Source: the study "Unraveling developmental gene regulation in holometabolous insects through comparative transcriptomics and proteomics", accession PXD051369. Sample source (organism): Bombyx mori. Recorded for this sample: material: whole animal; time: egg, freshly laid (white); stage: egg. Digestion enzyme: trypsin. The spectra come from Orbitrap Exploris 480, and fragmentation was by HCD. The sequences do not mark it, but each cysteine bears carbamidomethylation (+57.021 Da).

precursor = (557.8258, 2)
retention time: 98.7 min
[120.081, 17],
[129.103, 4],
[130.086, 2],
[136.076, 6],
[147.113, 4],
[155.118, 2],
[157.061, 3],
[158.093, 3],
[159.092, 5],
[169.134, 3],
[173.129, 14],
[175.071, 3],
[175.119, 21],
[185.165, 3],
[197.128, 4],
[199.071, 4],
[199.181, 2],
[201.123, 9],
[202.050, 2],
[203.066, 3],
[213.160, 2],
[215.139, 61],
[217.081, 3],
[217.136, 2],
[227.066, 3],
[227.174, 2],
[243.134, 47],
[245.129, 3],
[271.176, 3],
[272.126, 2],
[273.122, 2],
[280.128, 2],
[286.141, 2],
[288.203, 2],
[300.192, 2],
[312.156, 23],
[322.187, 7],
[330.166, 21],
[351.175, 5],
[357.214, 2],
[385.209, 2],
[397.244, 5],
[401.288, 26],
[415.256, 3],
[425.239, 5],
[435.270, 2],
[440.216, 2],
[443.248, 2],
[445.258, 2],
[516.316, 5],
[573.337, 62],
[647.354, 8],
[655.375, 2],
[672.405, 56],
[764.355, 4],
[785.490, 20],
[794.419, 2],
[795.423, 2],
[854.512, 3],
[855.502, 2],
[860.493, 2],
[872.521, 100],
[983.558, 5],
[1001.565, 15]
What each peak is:
- 175.119: y1
- 288.203: y2
- 401.288: y3
- 516.316: y4
- 573.337: y5
- 672.405: y6
- 785.490: y7
- 872.521: y8
- 1001.565: y9
- 243.134: b2
- 330.166: b3
- 443.248: b4
- 158.093: y1-NH3
- 271.176: y2-NH3
- 655.375: y6-NH3
- 854.512: y8-H2O
- 855.502: y8-NH3
- 983.558: y9-H2O
- 312.156: b3-H2O
- 425.239: b4-H2O
- 215.139: a2
- 415.256: a4
- 173.129: SL-CO internal
- 185.165: LV-CO internal
- 199.071: ES-H2O internal
- 199.181: LI-CO internal
- 201.123: SL internal
- 213.160: LV internal
- 217.081: ES internal
- 227.174: LI internal
- 272.126: VGD internal
- 286.141: GDL internal
- 300.192: SLV internal
- 357.214: SLVG internal
- 385.209: LVGD internal
Leading candidate: LESLVGDLIR - very strong, 99%
Molecular formula: C49H87N13O16 | Monoisotopic mass: 1113.6394 Da | Share of listed intensity explained: 83% | Protein's organism: Bombyx mori | Observed mass: 1113.637 Da